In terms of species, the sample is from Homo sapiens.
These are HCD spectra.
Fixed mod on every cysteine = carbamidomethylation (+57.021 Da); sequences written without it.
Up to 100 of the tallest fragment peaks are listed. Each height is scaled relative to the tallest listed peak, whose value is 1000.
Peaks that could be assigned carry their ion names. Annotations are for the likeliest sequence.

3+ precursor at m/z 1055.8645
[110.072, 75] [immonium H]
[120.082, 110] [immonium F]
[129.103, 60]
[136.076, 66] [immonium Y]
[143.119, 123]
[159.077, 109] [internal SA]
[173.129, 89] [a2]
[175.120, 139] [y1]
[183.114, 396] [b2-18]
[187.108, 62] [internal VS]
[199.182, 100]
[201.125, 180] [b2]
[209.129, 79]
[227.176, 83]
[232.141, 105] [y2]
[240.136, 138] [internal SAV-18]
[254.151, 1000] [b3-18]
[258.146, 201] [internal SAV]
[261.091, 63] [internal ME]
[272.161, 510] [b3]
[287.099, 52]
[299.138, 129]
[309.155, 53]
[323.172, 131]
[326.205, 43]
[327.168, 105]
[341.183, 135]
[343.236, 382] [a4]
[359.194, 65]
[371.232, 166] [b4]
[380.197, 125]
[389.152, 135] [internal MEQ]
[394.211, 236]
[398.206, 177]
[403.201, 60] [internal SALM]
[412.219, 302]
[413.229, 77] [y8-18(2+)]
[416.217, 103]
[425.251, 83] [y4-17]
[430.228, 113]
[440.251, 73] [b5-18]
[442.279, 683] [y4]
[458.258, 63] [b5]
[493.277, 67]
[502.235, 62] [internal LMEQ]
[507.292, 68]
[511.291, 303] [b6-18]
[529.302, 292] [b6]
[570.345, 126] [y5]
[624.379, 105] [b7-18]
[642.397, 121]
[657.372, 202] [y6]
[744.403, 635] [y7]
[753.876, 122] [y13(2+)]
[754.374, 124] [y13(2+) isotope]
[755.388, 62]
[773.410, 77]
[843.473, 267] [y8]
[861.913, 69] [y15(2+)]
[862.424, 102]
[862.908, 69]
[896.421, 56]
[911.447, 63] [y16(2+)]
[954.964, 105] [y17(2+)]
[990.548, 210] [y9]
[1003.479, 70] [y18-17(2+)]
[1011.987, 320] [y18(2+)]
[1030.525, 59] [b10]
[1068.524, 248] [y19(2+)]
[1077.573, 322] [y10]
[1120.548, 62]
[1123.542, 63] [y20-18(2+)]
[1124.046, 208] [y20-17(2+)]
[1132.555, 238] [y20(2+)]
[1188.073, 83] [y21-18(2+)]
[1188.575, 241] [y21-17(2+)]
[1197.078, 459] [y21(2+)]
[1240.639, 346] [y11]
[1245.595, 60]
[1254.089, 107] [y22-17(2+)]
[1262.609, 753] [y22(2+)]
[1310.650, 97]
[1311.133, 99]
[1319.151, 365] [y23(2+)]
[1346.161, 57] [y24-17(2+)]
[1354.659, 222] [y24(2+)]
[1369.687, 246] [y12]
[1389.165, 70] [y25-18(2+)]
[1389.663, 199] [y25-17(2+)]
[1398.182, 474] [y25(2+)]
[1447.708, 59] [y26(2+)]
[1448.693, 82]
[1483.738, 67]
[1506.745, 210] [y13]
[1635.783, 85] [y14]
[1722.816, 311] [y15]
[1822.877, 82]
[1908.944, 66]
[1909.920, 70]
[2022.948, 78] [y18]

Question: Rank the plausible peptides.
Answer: LSAVSALMEQINSVSEHEYSFVSSQPLGR 99%

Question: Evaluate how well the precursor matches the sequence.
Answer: Referenced to the computed m/z of 1055.8556, the error is +8.5 ppm.